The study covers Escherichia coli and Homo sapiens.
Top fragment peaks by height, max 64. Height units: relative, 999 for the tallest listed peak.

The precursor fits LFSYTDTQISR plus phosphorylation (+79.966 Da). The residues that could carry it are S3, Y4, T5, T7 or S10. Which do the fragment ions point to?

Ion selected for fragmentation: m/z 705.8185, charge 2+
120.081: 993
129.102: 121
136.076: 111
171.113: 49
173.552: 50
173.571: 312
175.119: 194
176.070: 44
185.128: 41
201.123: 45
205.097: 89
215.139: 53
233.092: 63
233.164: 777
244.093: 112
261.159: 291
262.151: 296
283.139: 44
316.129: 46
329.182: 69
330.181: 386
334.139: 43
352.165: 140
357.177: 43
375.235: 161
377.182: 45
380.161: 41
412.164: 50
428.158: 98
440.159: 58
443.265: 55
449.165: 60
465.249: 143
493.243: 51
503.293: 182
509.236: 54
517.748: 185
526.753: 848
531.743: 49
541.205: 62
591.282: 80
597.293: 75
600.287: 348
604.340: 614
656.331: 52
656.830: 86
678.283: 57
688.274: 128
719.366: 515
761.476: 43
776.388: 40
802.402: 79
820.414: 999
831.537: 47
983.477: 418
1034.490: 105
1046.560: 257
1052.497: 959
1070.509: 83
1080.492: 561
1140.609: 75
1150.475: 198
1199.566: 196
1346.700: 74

S3 is the modified position, so the peptide reads LFS(ph)YTDTQISR. The signal assigned to b3 at 428.158 and y8 at 983.477 is compatible with S3 and not with Y4. A fit to b3 at 428.158, y7 at 820.414 and y8 at 983.477 is obtained with S3 and not with T5. The site that agrees with y5 at 604.340, y6 at 719.366 and y7 at 820.414 is S3 and not T7.

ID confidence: almost certain
Assigned peaks: {"820.414": "y7", "120.081": "imm F", "1052.497": "y9-H3PO4", "526.753": "y9-H3PO4^2", "233.164": "a2", "604.340": "y5", "719.366": "y6", "983.477": "y8", "330.181": "b3-H3PO4", "600.287": "y10-H3PO4^2", "262.151": "y2", "261.159": "b2", "1150.475": "y9", "1199.566": "y10-H3PO4", "175.119": "y1", "503.293": "y4", "375.235": "y3", "136.076": "imm Y", "428.158": "b3", "656.830": "parent-H3PO4^2", "802.402": "y7-H2O", "329.182": "int QIS", "493.243": "b4-H3PO4", "201.123": "int IS"}